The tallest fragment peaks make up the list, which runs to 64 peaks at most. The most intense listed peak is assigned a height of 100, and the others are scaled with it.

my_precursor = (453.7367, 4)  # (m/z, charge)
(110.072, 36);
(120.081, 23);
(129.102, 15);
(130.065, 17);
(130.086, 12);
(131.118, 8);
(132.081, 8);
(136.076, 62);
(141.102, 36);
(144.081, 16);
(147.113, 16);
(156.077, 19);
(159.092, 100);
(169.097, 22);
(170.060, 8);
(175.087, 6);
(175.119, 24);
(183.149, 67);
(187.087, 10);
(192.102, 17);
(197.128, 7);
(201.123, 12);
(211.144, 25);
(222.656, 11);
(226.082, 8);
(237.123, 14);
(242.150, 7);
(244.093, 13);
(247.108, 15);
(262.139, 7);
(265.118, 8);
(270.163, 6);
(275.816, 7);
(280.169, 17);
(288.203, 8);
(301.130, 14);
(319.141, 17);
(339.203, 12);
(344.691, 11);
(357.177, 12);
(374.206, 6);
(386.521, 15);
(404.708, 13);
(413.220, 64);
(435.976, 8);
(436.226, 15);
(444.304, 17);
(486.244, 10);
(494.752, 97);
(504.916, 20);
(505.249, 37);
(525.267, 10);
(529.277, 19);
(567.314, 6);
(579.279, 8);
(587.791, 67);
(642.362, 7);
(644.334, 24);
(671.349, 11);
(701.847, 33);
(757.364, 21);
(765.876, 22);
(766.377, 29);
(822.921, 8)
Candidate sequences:
1. APIQDIWYHEDRIR 0.99
Formula: C82H122N24O23
Monoisotopic mass: 1810.9115 Da
Protein: Small ribosomal subunit protein mS23 (MRPS23, Q9Y3D9)
Protein positions: 58-71
Labelled peaks:
mz,ion
110.072,immonium H
136.076,immonium Y
141.102,a2
159.092,immonium W
169.097,b2
175.119,y1
183.149,int(PI-CO)
211.144,int(PI)
222.656,y3²⁺
242.150,int(IQ)
244.093,int(QD)
275.816,y6³⁺
280.169,y4²⁺
288.203,y2
301.130,int(YH)
339.203,int(PIQ)
344.691,y5²⁺
357.177,int(IQD)
404.708,y6-NH3²⁺
413.220,y6²⁺
435.976,y13⁴⁺
436.226,y13⁴⁺ 13C
444.304,y3
486.244,y7-NH3²⁺
494.752,y7²⁺
525.267,b5
567.314,int(PIQDI)
579.279,y8-NH3²⁺
587.791,y8²⁺
644.334,y9²⁺
671.349,y5-NH3
701.847,y10²⁺
757.364,y11-NH3²⁺
765.876,y11²⁺
766.377,y11²⁺ 13C

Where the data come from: The material is from Homo sapiens. Experimental condition: method: Q Exactive, LC-MS/MS. Protein cleavage by trypsin. Tandem mass spectra were obtained by HCD.